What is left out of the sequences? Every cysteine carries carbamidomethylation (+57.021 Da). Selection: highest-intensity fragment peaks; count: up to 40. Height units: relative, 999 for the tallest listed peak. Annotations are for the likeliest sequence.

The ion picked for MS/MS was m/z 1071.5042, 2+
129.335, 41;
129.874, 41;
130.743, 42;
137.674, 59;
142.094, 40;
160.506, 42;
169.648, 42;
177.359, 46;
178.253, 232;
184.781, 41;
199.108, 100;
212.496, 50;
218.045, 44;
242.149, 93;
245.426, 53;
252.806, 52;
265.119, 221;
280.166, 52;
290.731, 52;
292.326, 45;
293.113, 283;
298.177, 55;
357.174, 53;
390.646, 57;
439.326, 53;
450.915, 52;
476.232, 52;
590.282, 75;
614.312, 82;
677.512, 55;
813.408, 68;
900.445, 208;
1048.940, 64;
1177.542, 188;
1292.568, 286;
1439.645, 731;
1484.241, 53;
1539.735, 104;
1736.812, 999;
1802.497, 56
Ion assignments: 1736.81: y16, 1439.65: y13, 1292.57: y12, 293.11: b2, 265.12: a2, 900.45: y9, 1177.54: y11, 199.11: internal-PT, 242.15: y2, 614.31: y6, 813.41: y8, 298.18: internal-PTV, 357.17: y3, 280.17: internal-PTV-H2O
Match: EYIPTVFDNYSAQSAVDGR[+10.0083] (0.99)
Modified residues: a heavy SILAC label on R19; Formula: C88[13C]6H138N20[15N]4O33; Calculated monoisotopic mass: 2140.9941 Da; Explained intensity: 69%; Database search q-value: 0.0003; Protein's organism: Homo sapiens; Precursor neutral mass: 2140.994 Da; Residues whose order the peaks leave open: E1-Y2, P4-V6, N9-Y10, A12-Q13, S14-V16, G18-R19

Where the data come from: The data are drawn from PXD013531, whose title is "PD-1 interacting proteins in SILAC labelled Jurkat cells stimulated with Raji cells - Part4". The sample was sourced from Homo sapiens. The study identifies proteins that interact with PD-1 in Jurkat T cells expressing Twin-Strep-tagged PD-1 after contact with SILAC heavy-labelled Raji B cells, expressing or lacking PD-L1, that present the superantigen SEE. Cells were analysed before stimulation and after 2 min of stimulation, in three independent replicates. Conditions of this sample: strain: Jurkat T cells with heavy-labelled Raji B cells; material: PD-1-OST affinity-purified complexes from cell lysate; extract: Strep-Tactin affinity purification. The peptides come from proteins digested with trypsin. The instrument was Orbitrap Fusion Lumos. Peaks come from MaxQuant's processed lists, in which most multiply charged fragments are given as 1+.